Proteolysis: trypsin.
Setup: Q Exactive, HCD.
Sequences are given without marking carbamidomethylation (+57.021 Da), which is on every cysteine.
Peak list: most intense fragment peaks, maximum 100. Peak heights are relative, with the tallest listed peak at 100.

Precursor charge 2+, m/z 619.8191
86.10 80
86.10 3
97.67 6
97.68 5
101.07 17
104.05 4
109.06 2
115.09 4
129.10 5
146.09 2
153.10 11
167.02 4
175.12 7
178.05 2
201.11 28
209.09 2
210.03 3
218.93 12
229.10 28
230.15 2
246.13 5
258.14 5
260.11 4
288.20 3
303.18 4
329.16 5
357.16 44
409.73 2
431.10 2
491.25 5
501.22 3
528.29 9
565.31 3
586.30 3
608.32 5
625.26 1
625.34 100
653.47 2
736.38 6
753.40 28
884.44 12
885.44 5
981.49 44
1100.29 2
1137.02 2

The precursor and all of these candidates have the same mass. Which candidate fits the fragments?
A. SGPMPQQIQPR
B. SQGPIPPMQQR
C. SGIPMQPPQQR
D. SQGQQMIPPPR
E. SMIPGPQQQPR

C = SGIPMQPPQQR. Looking at matched b and y ions, we get 1 for A, 2 for B, 9 for C, 1 for D and 3 for E.

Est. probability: 0.99
Assigned peaks: {"y5": 625.34, "Imm-L/I": 86.10, "y8": 981.49, "internal-PMQ": 357.16, "internal-PM-CO": 201.11, "y6": 753.40, "internal-PM": 229.10, "Imm-Q": 101.07, "y7": 884.44, "y4": 528.29, "y1": 175.12, "y6-NH3": 736.38, "y8²⁺": 491.25, "y5-NH3": 608.32, "b3": 258.14, "internal-MQ": 260.11, "y2": 303.18, "Imm-M": 104.05, "a3": 230.15}